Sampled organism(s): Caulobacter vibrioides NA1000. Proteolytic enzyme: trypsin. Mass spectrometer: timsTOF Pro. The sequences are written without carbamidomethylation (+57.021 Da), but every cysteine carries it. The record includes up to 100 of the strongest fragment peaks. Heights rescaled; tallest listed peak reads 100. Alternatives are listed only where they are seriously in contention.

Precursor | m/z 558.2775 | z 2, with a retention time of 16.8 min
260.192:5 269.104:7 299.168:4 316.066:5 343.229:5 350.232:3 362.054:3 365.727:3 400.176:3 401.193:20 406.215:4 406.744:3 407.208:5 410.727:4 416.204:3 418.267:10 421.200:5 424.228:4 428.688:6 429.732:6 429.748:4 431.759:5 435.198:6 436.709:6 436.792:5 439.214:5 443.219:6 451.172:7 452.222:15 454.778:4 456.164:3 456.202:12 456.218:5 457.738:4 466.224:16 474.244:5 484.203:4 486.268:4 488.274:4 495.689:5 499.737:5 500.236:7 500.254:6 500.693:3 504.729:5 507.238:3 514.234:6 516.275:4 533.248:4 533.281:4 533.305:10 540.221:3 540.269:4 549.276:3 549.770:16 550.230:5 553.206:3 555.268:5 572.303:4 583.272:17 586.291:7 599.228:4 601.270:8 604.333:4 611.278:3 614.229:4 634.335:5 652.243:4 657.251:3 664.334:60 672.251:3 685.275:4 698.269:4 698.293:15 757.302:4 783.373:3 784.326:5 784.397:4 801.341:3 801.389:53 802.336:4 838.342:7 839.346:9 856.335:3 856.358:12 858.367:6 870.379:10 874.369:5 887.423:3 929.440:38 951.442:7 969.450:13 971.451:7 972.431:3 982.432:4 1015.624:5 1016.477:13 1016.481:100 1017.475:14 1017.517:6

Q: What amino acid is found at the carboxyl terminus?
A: Lysine [K].

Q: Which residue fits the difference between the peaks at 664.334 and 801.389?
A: Peak-to-peak difference 137.055; matches histidine (H), residue mass 137.059.

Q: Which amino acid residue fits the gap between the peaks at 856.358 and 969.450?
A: gap=113.092; residue=leucine or isoleucine (L/I); residue mass=113.084

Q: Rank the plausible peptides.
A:
#1 VSGAHMN[+0.9840]GTLK (99%)

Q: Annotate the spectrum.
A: 260.192 y2; 269.104 internal HM; 343.229 y3-18; 401.193 y7^2+; 418.267 y4; 424.228 a5; 428.688 b9^2+; 452.222 b5; 456.218 y9-18^2+; 499.737 y10-18^2+; 500.236 y10-17^2+; 516.275 y5-17; 549.276 precursor-18^2+; 549.770 precursor-17^2+; 555.268 a6; 583.272 b6; 664.334 y6; 698.293 b7; 783.373 y7-18; 801.389 y7; 838.342 b9-18; 839.346 b9-17; 856.358 b9; 929.440 y9; 951.442 b10-18; 969.450 b10; 1016.481 y10

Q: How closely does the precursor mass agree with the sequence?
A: The deviation from the calculated m/z of 558.2793 is -3.3 ppm.

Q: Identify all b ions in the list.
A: b5, b6, b7, b9 and b10.